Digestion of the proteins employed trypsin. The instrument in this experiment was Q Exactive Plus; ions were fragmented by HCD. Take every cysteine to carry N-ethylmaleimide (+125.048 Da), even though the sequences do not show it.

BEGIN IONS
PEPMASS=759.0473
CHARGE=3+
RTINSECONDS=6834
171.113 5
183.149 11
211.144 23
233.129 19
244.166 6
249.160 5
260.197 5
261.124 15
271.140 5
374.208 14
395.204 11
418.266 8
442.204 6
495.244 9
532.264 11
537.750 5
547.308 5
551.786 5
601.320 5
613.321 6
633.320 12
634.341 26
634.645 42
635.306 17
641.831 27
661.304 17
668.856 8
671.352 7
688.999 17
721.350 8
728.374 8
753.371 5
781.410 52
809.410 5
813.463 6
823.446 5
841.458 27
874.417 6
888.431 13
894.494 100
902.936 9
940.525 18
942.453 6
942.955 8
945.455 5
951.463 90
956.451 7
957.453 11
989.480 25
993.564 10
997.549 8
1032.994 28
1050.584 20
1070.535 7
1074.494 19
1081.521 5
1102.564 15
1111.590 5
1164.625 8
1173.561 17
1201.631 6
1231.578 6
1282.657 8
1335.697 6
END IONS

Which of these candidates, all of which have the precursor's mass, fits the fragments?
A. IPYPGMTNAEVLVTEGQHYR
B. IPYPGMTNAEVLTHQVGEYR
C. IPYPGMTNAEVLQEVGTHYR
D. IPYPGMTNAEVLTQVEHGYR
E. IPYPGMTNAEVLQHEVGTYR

D
b and y ions matched: 16 for A, 17 for B, 17 for C, 20 for D and 16 for E.

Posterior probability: 99%
Peaks accounted for: 183.149 (a2) | 211.144 (b2) | 374.208 (b3) | 395.204 (y3) | 495.244 (y8(2+)) | 532.264 (y4) | 551.786 (y9(2+)) | 601.320 (y10(2+)) | 634.645 (y17(3+)) | 661.304 (y5) | 688.999 (y18(3+)) | 721.350 (y19(3+)) | 753.371 (precursor-NH3(3+)) | 874.417 (b8) | 888.431 (y7) | 902.936 (y16(2+)) | 942.453 (y17-H2O(2+)) | 942.955 (y17-NH3(2+)) | 945.455 (b9) | 951.463 (y17(2+)) | 989.480 (y8) | 1032.994 (y18(2+)) | 1074.494 (b10) | 1081.521 (y19(2+)) | 1102.564 (y9) | 1173.561 (b11) | 1201.631 (y10)
Likely interfering peptide: LYGHTVGIVGNNGVLFSESALK/3 at m/z 759.08, with 260.197 (y2) | 418.266 (y4) | 547.308 (y5) | 634.341 (y6) | 671.352 (b6) | 728.374 (b7) | 781.410 (y7) | 841.458 (b8) | 894.494 (y8) | 940.525 (b9) | 993.564 (y9) | 997.549 (b10) | 1050.584 (y10) | 1111.590 (b11) | 1164.625 (y11) | 1282.657 (b13) | 1335.697 (y13)